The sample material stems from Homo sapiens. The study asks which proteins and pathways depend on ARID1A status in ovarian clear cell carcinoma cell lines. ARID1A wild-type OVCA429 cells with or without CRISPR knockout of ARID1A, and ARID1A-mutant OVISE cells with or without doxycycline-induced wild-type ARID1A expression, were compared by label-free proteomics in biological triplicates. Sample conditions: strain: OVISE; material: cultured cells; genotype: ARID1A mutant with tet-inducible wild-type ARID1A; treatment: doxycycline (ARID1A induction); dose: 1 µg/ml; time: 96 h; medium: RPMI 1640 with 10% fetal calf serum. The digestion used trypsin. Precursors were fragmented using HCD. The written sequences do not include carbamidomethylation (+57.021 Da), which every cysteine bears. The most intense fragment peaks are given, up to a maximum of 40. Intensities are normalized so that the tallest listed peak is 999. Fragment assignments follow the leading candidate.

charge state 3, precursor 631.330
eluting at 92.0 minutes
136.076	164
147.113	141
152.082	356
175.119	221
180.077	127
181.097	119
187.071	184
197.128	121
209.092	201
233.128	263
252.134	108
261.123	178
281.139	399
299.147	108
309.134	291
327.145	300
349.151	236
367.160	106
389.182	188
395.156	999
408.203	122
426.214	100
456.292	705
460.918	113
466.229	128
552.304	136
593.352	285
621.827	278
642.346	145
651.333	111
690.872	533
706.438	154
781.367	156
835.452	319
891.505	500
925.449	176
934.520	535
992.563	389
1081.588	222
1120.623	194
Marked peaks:
175.119 y1
456.292 y4
593.352 y5
706.438 y6
992.563 y9
1120.623 y10
642.346 y11^2
690.872 y12^2
552.304 y10-NH3^2
209.092 b2-H2O
395.156 b4-H2O
187.071 int AD
197.128 int VP
233.128 int PY-CO
261.123 int PY
389.182 int PYQ
136.076 imm. Y
Assignment: EPADVPYQTGQLHPAIR (confident)
Chemical formula: C84H130N24O26; Monoisotopic mass: 1890.9588 Da; Protein's organism: Homo sapiens; Measured neutral mass: 1890.968 Da; Residues the ladder does not order: E1-V5, T9-Q11, P14-I16